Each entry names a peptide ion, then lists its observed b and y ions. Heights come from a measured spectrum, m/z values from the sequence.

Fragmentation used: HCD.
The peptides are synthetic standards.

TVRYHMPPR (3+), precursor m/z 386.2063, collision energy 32
-----
369.224  999 <y(3)>
175.119  829 <y(1)>
657.347  539 <b(5)>
272.172  290 <y(2)>
500.265  260 <y(4)>
329.177  240 <b(5)++>
357.224  140 <b(3)>
185.116  100 <y(3)++>
478.748  100 <y(7)++>
528.282  100 <y(8)++>
520.288  90 <b(4)>
201.123  30 <b(2)>
319.166  20 <y(5)++>
394.697  20 <b(6)++>
637.324  20 <y(5)>
788.387  20 <b(6)>
800.387  20 <y(6)>
-----

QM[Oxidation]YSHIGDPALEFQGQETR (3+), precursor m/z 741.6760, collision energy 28
-----
590.289  999 <y(5)>
865.416  789 <y(7)>
994.459  649 <y(8)>
718.348  629 <y(6)>
558.743  440 <b(10)++>
679.806  230 <b(12)++>
1107.543  210 <y(9)>
615.285  180 <b(11)++>
276.167  170 <y(2)>
638.320  170 <y(11)++>
948.388  170 <b(8)>
433.212  150 <y(7)++>
474.698  130 <b(8)++>
1116.478  120 <b(10)>
1275.633  120 <y(11)>
405.209  100 <y(3)>
533.268  100 <y(4)>
523.224  70 <b(9)++>
359.678  60 <y(6)++>
554.275  60 <y(9)++>
753.340  60 <b(13)++>
974.463  60 <y(17)++>
175.119  50 <y(1)>
776.340  50 <b(6)>
1229.562  50 <b(11)>
1358.604  50 <b(12)>
663.255  40 <b(5)>
1178.580  40 <y(10)>
276.101  30 <b(2)>
833.361  30 <b(7)>
1447.681  30 <y(13)>
817.369  10 <b(14)++>
-----

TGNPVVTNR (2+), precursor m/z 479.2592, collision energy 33
-----
685.399  999 <y(6)>
489.278  509 <y(4)>
343.203  330 <y(6)++>
588.346  220 <y(5)>
390.210  200 <y(3)>
159.076  160 <b(2)>
175.119  140 <y(1)>
273.119  130 <b(3)>
799.442  50 <y(7)>
856.464  50 <y(8)>
289.162  20 <y(2)>
-----

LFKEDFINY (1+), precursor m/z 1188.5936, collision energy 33
-----
633.324  999 <b(5)>
780.393  679 <b(6)>
893.477  460 <b(7)>
518.297  440 <b(4)>
928.441  180 <y(7)>
261.160  140 <b(2)>
1007.520  130 <b(8)>
389.255  120 <b(3)>
296.124  70 <y(2)>
409.208  20 <y(3)>
-----

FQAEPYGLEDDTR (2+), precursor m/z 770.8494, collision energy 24
-----
1065.485  999 <y(9)>
276.134  519 <b(2)>
1265.564  410 <y(11)>
476.214  300 <b(4)>
347.171  250 <b(3)>
1194.527  120 <y(10)>
533.246  110 <y(9)++>
276.167  90 <y(2)>
805.369  90 <y(7)>
635.263  60 <y(5)>
968.432  40 <y(8)>
506.221  30 <y(4)>
748.347  30 <y(6)>
391.194  20 <y(3)>
597.767  20 <y(10)++>
697.315  20 <y(12)++>
736.330  20 <b(6)>
906.436  10 <b(8)>
-----

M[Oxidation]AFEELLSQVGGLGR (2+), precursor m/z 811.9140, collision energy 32
-----
773.426  999 <y(8)>
886.510  739 <y(9)>
366.148  470 <b(3)>
999.595  470 <y(10)>
1257.680  450 <y(12)>
459.267  430 <y(5)>
1128.637  430 <y(11)>
219.080  390 <b(2)>
558.336  260 <y(6)>
1404.748  250 <y(13)>
686.394  210 <y(7)>
624.233  140 <b(5)>
232.140  120 <y(2)>
495.191  110 <b(4)>
737.317  110 <b(6)>
402.246  100 <y(4)>
175.119  50 <y(1)>
1475.785  40 <y(14)>
345.224  30 <y(3)>
850.401  30 <b(7)>
-----

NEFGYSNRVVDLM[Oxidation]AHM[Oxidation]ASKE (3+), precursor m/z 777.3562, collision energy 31
-----
244.093  999 <b(2)>
970.454  470 <y(17)++>
1043.988  370 <y(18)++>
391.161  320 <b(3)>
860.411  140 <y(15)++>
148.060  120 <y(1)>
718.319  120 <y(6)>
789.356  110 <y(7)>
276.155  100 <y(2)>
525.241  100 <y(9)++>
581.260  100 <y(5)>
941.943  80 <y(16)++>
1049.475  80 <y(9)>
363.187  70 <y(3)>
434.225  70 <y(4)>
448.183  70 <b(4)>
1281.586  70 <b(11)>
771.356  40 <b(13)++>
875.404  40 <b(15)++>
936.391  40 <y(8)>
1164.502  40 <y(10)>
359.663  30 <y(6)++>
468.699  30 <y(8)++>
484.715  30 <b(8)++>
816.895  30 <y(14)++>
1067.490  30 <b(9)>
1166.559  30 <b(10)>
395.182  20 <y(7)++>
534.249  20 <b(9)++>
582.755  20 <y(10)++>
632.289  20 <y(11)++>
641.297  20 <b(11)++>
968.422  20 <b(8)>
1027.957  20 <b(18)++>
681.823  10 <y(12)++>
697.839  10 <b(12)++>
1263.571  10 <y(11)>
-----

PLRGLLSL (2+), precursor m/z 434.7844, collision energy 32
-----
650.435  999 <b(6)>
537.351  909 <b(5)>
219.134  759 <y(2)>
132.102  639 <y(1)>
737.467  420 <b(7)>
269.179  190 <b(5)++>
771.509  190 <y(7)>
658.425  150 <y(6)>
369.237  120 <b(7)++>
325.721  110 <b(6)++>
367.245  110 <b(3)>
424.267  80 <b(4)>
211.144  30 <b(2)>
212.637  20 <b(4)++>
332.218  10 <y(3)>
-----

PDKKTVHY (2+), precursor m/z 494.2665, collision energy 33
-----
403.730  999 <b(7)++>
319.140  779 <y(2)>
213.087  480 <b(2)>
647.351  390 <y(5)>
890.473  360 <y(7)>
388.227  330 <y(6)++>
775.446  330 <y(6)>
519.256  260 <y(4)>
445.740  230 <y(7)++>
182.081  140 <y(1)>
341.182  130 <b(3)>
418.208  110 <y(3)>
669.393  100 <b(6)>
469.277  60 <b(4)>
806.452  60 <b(7)>
570.325  40 <b(5)>
-----